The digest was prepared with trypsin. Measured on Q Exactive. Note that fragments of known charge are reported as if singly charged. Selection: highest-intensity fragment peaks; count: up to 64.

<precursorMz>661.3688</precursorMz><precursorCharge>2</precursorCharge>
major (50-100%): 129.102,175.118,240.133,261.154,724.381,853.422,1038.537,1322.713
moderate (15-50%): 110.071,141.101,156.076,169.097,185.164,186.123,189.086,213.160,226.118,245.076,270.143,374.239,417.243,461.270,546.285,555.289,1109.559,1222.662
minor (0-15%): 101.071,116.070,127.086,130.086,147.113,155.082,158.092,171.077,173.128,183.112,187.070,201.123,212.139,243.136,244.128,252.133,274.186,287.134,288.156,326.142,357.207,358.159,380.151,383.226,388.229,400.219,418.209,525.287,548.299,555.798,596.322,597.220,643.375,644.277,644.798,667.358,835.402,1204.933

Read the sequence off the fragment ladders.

The neutral mass of the precursor (m/z 661.3688, 2+) is 1320.723 Da.

The y-ion series, read from the C-terminus, with a start of 19.018 (water plus a proton):
y1 175.118: +156.100 = R
y2 274.186: +99.068 = V
y3 388.229: +114.043 = N
y4 525.287: +137.058 = H
y5 596.322: +71.035 = A
y6 667.358: +71.036 = A
y7 724.381: +57.023 = G
y8 853.422: +129.041 = E
y9 1038.537: +185.115 = K(+57.02)
y11 1222.662: +184.125 = possibly A + L/I (order not shown)
From the end of the y ladder to the whole peptide (MH+): 99.07 = V

Reading, N- to C-terminus: V[184.125]K[+57.0215]EGAAHNVR (unresolved stretches are given as masses).

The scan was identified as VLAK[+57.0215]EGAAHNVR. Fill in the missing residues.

- LA: calculated 184.121, observed 184.125
Its calculated mass is 1320.726 Da, and the precursor gives 1320.723.

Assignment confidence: high
Fragment ions:
- H immonium, 110.071
- y1-NH3, 158.092
- y1, 175.118
- a2, 185.164
- int EG, 187.070
- b2, 213.160
- y2, 274.186
- y3, 388.229
- y8-H2O²⁺, 418.209
- y4, 525.287
- y10-H2O²⁺, 546.285
- y10²⁺, 555.289
- y5, 596.322
- y6, 667.358
- y7, 724.381
- y8-H2O, 835.402
- y8, 853.422
- y9, 1038.537
- y11, 1222.662